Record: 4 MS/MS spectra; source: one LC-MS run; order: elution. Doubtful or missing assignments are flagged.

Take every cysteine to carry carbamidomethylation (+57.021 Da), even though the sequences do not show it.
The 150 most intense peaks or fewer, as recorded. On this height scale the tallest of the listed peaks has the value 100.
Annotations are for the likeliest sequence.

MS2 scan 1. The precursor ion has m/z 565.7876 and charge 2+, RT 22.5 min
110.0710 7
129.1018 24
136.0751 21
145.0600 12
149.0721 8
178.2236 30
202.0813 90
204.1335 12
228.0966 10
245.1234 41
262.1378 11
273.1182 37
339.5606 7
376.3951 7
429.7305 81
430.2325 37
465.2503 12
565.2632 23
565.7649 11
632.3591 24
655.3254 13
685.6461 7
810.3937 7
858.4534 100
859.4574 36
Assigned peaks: y1-H2O 129.10, b2 145.06, b3 202.08, y2 204.13, a4 245.12, b4 273.12, y8²⁺ 429.73, y8²⁺ 13C 430.23, y9²⁺ 465.25, y6 632.36, int PETVLD 655.33, y8 858.45, y8 13C 859.46
Peptide: SGGAPETVLDGK (confidence 0.90)

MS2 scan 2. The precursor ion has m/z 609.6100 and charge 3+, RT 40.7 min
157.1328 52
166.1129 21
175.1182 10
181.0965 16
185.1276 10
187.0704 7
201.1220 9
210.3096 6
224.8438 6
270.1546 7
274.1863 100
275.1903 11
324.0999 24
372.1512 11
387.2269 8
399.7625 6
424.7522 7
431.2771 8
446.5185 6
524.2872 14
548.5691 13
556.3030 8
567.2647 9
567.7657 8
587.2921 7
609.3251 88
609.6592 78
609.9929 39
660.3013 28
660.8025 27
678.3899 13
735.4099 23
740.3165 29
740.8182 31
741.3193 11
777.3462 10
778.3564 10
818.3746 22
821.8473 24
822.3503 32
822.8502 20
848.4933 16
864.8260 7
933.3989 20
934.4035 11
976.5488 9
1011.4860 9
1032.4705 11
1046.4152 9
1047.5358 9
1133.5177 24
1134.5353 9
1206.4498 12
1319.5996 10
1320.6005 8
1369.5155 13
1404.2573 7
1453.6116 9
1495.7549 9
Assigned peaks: a2 157.13, y1 175.12, b2 185.13, int TV 201.12, y2 274.19, y2 13C 275.19, int YC 324.10, y9²⁺ 567.26, y9²⁺ 13C 567.77, y10²⁺ 660.30, y10²⁺ 13C 660.80, y11²⁺ 740.32, y11²⁺ 13C 740.82, y11²⁺ 13C2 741.32, y6 818.37, y12²⁺ 821.85, y12²⁺ 13C 822.35, y12²⁺ 13C2 822.85, y7 933.40, y7 13C 934.40, y8 1032.47, y9 1133.52, y10 1319.60, y10 13C 1320.60
Peptide: ALYCWTVDHYEDVR (confidence 0.99)

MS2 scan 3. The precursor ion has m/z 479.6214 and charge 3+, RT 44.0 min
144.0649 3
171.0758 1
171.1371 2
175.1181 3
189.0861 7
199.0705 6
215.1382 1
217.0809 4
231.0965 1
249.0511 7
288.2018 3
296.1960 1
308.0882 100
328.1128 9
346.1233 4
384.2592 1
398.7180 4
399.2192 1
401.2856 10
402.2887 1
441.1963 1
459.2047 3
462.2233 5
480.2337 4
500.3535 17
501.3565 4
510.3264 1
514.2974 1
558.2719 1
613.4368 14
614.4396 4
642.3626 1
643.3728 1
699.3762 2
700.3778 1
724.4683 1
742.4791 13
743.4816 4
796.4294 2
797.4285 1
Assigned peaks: b2 215.14, b3-H2O 296.20, y8²⁺ 398.72, y8²⁺ 13C 399.22, b5-H2O 510.33, y5 514.30, y6 642.36, y7 699.38, y7 13C 700.38, y8 796.43, y8 13C 797.43
Peptide: LTVLTIPGQVNGPK (confidence 0.60)

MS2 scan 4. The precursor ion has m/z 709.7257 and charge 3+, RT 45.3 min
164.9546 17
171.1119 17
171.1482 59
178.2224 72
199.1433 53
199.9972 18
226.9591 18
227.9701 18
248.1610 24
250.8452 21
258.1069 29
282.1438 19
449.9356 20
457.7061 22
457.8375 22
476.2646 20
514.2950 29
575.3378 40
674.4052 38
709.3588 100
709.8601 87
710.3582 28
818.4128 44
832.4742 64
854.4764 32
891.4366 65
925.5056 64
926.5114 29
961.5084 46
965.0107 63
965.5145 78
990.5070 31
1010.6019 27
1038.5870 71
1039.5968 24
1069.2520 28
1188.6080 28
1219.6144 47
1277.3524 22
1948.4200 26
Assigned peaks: int IG 171.11, a2 171.15, b2 199.14, int QE 258.11, y4 476.26, y5 575.34, y6 674.41, y8 832.47, b8 854.48, b9 925.51, b9 13C 926.51, y9 961.51, y18²⁺ 965.01, y18²⁺ 13C 965.51, b10 1038.59, b10 13C 1039.60
Peptide: VVIGDRDVALQESAVVELSK (confidence 0.90)

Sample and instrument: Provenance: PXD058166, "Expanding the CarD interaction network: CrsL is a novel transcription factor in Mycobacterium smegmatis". The sample under study is from Mycolicibacterium smegmatis. Sample conditions: material: cells; genotype: wild type (untagged); time: stationary phase (24 h); medium: Middlebrook 7H9 with 0.2% glycerol and 0.05% Tween 80; extract: anti-FLAG immunoprecipitation eluate. Peptides were generated by digestion with trypsin. Setup: Orbitrap Fusion Lumos, HCD.